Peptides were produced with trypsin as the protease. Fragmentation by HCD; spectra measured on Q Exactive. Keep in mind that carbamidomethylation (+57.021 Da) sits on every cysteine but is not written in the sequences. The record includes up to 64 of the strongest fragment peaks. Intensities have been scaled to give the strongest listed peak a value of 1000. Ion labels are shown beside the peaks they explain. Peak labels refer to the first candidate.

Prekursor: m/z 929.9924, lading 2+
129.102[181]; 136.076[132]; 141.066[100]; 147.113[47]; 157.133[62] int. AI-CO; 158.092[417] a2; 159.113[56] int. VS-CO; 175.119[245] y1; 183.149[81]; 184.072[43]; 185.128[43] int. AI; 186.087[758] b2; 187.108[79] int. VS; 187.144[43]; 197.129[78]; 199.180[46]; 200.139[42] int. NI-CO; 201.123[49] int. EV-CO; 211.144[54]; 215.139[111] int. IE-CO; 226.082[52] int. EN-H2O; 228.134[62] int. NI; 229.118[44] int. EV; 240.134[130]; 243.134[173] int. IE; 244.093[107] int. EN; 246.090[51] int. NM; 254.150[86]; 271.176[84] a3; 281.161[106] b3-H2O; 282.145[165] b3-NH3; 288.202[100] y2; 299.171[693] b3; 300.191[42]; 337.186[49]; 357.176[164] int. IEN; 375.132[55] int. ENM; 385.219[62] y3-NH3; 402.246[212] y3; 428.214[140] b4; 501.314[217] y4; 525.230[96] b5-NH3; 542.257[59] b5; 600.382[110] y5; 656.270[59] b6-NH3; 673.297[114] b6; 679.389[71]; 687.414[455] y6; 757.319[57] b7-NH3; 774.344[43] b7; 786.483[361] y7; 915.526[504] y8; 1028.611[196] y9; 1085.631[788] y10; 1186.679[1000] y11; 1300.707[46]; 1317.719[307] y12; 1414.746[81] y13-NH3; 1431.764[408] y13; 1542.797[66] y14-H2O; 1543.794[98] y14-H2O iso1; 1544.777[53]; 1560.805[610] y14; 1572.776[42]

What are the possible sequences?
{"NAIENMTGLEVSVVNIR": "confident"}

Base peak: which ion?
Peak at m/z 1186.679, assigned y11: the last 11 residues (TGLEVSVVNIR), charge 1+.

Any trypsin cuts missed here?
None present.

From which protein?
Alkaline shock protein 23 (RIL182_01729, C7GCC7), residues 99 to 115.

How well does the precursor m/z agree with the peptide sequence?
The error is +4.5 ppm, given a calculated m/z of 929.9882.